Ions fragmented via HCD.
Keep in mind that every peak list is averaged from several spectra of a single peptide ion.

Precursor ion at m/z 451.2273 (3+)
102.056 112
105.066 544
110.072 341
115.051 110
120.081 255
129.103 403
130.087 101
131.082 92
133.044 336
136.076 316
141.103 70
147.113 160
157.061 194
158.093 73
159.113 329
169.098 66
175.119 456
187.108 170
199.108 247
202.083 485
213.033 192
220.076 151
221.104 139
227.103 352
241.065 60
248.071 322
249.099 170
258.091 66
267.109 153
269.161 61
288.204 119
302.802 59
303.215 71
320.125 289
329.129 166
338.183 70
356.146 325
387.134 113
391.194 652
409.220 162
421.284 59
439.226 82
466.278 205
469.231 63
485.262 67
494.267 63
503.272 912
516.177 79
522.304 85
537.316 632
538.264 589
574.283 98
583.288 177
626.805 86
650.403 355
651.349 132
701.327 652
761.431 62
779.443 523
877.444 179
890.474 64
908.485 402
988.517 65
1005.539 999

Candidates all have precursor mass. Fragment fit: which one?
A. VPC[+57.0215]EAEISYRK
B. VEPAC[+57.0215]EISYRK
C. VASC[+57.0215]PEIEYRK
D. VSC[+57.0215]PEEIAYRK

The answer is VSC[+57.0215]PEEIAYRK, option D. Match counts for b and y ions: 4 for A, 4 for B, 4 for C and 13 for D.

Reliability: 99%
Fragment annotation:
m/z 102.06: Imm-E
m/z 129.10: y1-H2O+
m/z 130.09: y1-NH3+
m/z 133.04: Imm-C(cam)
m/z 136.08: Imm-Y
m/z 147.11: y1+
m/z 159.11: a2+
m/z 169.10: b2-H2O+
m/z 187.11: b2+
m/z 199.11: internal PE-CO
m/z 220.08: internal SC[+57.0215]-CO
m/z 227.10: internal PE
m/z 248.07: internal SC[+57.0215]
m/z 258.09: internal C[+57.0215]P
m/z 269.16: y4++
m/z 303.22: y2+
m/z 329.13: b3-H2O+
m/z 356.15: internal PEE
m/z 387.13: internal C[+57.0215]PE
m/z 466.28: y3+
m/z 469.23: internal PEEI
m/z 494.27: y8-H2O++
m/z 503.27: y8++
m/z 516.18: internal C[+57.0215]PEE
m/z 537.32: y4+
m/z 574.28: y9-H2O++
m/z 583.29: y9++
m/z 626.81: y10++
m/z 650.40: y5+
m/z 761.43: y6-H2O+
m/z 779.44: y6+
m/z 890.47: y7-H2O+
m/z 908.49: y7+
m/z 988.52: y8-NH3+
m/z 1005.54: y8+